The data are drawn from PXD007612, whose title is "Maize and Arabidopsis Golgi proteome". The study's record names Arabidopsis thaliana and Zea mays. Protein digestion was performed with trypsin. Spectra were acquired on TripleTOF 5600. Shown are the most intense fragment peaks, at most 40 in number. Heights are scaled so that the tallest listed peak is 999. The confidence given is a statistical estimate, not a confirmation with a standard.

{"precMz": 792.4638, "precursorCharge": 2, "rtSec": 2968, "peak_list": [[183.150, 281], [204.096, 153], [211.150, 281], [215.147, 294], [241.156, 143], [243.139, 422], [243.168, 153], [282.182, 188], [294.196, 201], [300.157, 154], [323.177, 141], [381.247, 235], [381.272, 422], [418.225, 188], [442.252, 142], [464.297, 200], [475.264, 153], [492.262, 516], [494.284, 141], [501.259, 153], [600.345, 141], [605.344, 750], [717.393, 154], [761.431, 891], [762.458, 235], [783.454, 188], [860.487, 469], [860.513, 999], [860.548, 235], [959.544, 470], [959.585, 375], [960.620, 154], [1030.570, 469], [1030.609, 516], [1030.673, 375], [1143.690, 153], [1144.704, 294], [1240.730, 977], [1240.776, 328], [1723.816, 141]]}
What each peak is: y4 at 492.262, y5 +I at 605.344, y7 +GV at 761.431, y8 +V at 860.487, y9 +V at 959.585, y10 +A at 1030.609, y11 +I at 1143.690, y12 +P at 1240.730, b2 +IE at 243.139, y3-NH3 at 418.225, a2 at 215.147, parent-H2O^2+ at 783.454, int. PIA at 282.182, int. PIAV at 381.247
Likeliest peptide: IETPIAVVGVIGPYR
Conf.: 99%
Monoisotopic mass: 1582.9083 Da; Precursor mass error: +3.0 ppm; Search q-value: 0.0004; Measured neutral mass: 1582.913 Da